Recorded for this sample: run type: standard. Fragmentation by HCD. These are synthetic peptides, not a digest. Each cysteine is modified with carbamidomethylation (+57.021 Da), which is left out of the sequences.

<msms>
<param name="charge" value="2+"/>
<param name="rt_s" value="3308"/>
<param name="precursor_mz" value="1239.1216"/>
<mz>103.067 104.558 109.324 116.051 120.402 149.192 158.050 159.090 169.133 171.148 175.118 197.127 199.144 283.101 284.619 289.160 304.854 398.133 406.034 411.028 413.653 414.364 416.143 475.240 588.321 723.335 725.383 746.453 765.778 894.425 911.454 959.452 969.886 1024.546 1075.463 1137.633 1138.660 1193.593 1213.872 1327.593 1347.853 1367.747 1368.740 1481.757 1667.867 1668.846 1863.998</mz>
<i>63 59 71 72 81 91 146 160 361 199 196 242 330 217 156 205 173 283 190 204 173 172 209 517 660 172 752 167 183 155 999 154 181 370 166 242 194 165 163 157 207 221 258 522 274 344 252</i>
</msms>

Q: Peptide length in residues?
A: A total of 20 residues.

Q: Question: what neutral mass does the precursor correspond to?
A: M = (m/z − 1.00728) × 2 = 2476.229 Da.

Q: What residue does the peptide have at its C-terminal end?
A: Arginine (R).

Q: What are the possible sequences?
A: VVEGNDPVWNETLIWHLWNR
How sure: 99%

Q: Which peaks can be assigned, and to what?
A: 911.454 (y6), 725.383 (y5), 588.321 (y4), 1481.757 (y11), 475.240 (y3), 1024.546 (y7), 169.133 (int. PV-CO), 199.144 (b2), 1667.867 (y12), 1368.740 (y10 isotope), 1863.998 (y14), 1137.633 (y8), 197.127 (int. PV), 1367.747 (y10), 416.143 (int. EGND), 289.160 (y2), 171.148 (a2), 175.118 (y1), 159.090 (imm. W), 894.425 (y6-NH3)

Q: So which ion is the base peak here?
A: m/z 911.454 is labelled y6, which refers to the last 6 residues (WHLWNR), charge 1+.